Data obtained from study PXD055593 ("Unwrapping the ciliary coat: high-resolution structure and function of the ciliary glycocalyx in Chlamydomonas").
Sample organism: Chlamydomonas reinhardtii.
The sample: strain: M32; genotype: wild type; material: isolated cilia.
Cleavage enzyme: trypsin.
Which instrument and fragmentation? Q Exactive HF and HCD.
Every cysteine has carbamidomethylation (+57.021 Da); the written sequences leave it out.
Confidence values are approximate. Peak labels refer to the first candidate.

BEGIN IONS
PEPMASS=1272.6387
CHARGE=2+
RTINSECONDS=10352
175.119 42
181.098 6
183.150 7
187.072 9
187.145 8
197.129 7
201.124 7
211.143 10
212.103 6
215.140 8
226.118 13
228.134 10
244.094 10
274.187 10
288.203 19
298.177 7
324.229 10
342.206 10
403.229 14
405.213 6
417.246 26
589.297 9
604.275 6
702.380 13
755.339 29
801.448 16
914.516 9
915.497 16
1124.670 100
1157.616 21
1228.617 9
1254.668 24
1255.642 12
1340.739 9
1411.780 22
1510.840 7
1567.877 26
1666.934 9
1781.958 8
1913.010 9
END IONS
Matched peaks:
y1 175.12
int PL-CO 183.15
int GE 187.07
int PL 211.14
int GGI 228.13
int GEG 244.09
y2 288.20
int PLI 324.23
y3 417.25
y5 589.30
y6 702.38
y7 801.45
y10 1124.67
y12 1340.74
y13 1411.78
y14 1510.84
y15 1567.88
y16 1666.93
y17 1781.96
y18 1913.01
Top hit: MSGEGGIMDVGVATDPLIVLGDELR, 99%
Formula: C108H182N28O38S2
Calculated monoisotopic mass: 2543.2611 Da
Share of listed intensity explained: 62%
Bond coverage: 14 of 24
Observed mass: 2543.263 Da